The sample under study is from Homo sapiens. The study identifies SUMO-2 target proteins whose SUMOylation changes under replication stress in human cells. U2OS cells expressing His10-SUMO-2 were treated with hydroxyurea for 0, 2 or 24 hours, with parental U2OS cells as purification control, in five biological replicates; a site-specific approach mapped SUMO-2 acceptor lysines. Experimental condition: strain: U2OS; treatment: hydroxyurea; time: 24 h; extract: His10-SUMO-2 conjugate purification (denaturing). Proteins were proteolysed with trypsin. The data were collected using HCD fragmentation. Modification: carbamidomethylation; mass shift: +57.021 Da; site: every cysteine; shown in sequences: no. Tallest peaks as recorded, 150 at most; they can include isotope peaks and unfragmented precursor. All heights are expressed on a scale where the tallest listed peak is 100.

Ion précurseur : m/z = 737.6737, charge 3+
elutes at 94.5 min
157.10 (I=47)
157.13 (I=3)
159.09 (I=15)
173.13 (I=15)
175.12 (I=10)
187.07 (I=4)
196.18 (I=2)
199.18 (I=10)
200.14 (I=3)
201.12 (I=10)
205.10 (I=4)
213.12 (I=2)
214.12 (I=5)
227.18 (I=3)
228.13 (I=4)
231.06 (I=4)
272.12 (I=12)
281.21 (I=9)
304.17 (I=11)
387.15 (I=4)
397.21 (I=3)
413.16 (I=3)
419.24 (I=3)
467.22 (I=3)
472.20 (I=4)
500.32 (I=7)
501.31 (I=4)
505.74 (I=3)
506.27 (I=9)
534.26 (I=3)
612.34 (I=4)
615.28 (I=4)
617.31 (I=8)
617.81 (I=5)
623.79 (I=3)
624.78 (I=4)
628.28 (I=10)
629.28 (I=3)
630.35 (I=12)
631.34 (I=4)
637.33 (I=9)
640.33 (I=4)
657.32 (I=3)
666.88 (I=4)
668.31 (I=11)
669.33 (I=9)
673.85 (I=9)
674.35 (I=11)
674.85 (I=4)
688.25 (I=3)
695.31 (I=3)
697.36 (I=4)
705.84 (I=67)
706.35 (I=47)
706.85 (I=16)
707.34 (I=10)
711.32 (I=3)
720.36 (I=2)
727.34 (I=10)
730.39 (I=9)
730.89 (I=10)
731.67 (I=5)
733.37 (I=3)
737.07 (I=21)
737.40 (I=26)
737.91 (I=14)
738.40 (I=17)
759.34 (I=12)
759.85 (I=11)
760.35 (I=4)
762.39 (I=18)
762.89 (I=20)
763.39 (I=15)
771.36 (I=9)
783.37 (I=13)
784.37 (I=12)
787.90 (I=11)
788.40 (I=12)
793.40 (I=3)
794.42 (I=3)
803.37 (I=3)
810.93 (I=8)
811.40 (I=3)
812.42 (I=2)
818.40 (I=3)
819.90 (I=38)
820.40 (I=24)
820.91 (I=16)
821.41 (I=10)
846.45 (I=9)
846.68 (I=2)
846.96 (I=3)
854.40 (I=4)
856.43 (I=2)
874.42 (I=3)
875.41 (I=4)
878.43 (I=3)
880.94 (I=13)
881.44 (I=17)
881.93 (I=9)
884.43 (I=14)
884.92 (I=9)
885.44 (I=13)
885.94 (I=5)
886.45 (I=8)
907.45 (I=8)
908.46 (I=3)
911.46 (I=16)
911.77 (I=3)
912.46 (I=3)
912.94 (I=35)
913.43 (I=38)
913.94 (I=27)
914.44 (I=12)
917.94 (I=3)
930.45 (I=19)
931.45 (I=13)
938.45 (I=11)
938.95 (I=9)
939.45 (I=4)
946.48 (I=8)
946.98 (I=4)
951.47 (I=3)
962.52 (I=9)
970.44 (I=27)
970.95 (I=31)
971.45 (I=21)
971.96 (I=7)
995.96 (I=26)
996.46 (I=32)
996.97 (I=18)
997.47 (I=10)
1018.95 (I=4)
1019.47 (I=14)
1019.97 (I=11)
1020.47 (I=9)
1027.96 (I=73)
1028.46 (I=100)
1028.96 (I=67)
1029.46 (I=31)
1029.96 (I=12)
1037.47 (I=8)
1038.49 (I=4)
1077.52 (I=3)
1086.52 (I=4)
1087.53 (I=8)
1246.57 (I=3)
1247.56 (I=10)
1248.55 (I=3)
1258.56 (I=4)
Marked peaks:
175.12,y1
304.17,y2
467.22,y3
637.33,y5
784.37,y6
657.32,y10²⁺
705.84,y11²⁺
762.39,y12²⁺
819.90,y13²⁺
884.43,y14²⁺
912.94,y15²⁺
970.44,y16²⁺
1027.96,y17²⁺
157.10,b2
272.12,b3
387.15,b4
688.25,b7
1018.95,b18²⁺
505.74,y8-H2O²⁺
673.85,y11-CH4SO²⁺
730.39,y12-CH4SO²⁺
787.90,y13-CH4SO²⁺
811.40,y13-NH3²⁺
875.41,y14-H2O²⁺
880.94,y15-CH4SO²⁺
938.45,y16-CH4SO²⁺
995.96,y17-CH4SO²⁺
1019.47,y17-NH3²⁺
1037.47,b10-NH3
731.67,p-H2O³⁺
187.07,int(GE)
231.06,int(DD)
674.35,y11-CH4SO²⁺ M+1
674.85,y11-CH4SO²⁺ M+2
706.35,y11²⁺ M+1
706.85,y11²⁺ M+2
707.34,y11²⁺ M+3
730.89,y12-CH4SO²⁺ M+1
762.89,y12²⁺ M+1
763.39,y12²⁺ M+2
788.40,y13-CH4SO²⁺ M+1
820.40,y13²⁺ M+1
820.91,y13²⁺ M+2
821.41,y13²⁺ M+3
881.44,y15-CH4SO²⁺ M+1
881.93,y15-CH4SO²⁺ M+2
913.43,y15²⁺ M+1
913.94,y15²⁺ M+2
914.44,y15²⁺ M+3
938.95,y16-CH4SO²⁺ M+1
939.45,y16-CH4SO²⁺ M+2
970.95,y16²⁺ M+1
971.45,y16²⁺ M+2
971.96,y16²⁺ M+3
996.46,y17-CH4SO²⁺ M+1
996.97,y17-CH4SO²⁺ M+2
997.47,y17-CH4SO²⁺ M+3
1019.97,y17-NH3²⁺ M+1
1020.47,y17-NH3²⁺ M+2
1028.46,y17²⁺ M+1
1028.96,y17²⁺ M+2
1029.46,y17²⁺ M+3
1038.49,b10-NH3 M+1
Assignment: GVDDGEDIPREMLM[Oxidation]GIYER (98%)
Chemical formula: C92H147N25O34S2
Monoisotopic mass: 2209.9984 Da
Precursor error: +0.4 ppm
Intensity explained: 67%
Backbone bonds with an ion: 13 of 18
Order not fixed by the main ion series: G1-V2, R10-L13, G15-I16